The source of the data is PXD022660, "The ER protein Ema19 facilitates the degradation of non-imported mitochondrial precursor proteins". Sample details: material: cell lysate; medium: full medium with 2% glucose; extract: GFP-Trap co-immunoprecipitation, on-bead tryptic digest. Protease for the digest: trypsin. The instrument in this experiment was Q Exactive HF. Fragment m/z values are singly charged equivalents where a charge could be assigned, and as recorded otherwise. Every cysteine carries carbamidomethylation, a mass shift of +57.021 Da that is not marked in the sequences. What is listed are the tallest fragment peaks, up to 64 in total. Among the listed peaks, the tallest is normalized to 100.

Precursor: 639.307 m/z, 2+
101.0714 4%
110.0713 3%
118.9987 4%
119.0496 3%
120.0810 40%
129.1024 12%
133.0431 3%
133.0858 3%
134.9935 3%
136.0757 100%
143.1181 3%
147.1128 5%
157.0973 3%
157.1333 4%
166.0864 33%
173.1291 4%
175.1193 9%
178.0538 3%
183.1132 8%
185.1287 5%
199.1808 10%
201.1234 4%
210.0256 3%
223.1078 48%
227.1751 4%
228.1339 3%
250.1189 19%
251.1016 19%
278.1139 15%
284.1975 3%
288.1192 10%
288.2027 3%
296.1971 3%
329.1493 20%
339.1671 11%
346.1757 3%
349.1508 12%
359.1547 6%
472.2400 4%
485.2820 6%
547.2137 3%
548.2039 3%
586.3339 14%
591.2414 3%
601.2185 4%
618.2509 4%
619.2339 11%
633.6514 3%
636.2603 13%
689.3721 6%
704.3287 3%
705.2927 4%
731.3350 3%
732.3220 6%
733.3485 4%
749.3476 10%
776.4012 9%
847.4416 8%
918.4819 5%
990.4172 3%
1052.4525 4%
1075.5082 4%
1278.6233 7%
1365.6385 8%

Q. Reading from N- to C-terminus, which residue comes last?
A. Phenylalanine (F)

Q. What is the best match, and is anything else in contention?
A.
  NYASEALISYF, 99%

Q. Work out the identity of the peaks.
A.
y1: 166.0864
y2: 329.1493
b2: 278.1139
b3: 349.1508
b6: 636.2603
b7: 749.3476
b5-H2O: 547.2137
b5-NH3: 548.2039
b6-H2O: 618.2509
b6-NH3: 619.2339
b7-H2O: 731.3350
b7-NH3: 732.3220
a2: 250.1189
internal AL-CO: 157.1333
internal IS-CO: 173.1291
internal IS-H2O: 183.1132
internal AL: 185.1287
internal LI-CO: 199.1808
internal IS: 201.1234
internal SY-CO: 223.1078
internal LI: 227.1751
internal SY: 251.1016
internal ASE: 288.1192
internal ASEA: 359.1547
imm. F: 120.0810
imm. Y: 136.0757

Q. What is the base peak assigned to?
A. Ion: imm. Y. m/z: 136.0757. Corresponds to the immonium ion of tyrosine.

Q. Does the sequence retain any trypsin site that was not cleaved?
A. Missed sites: 0.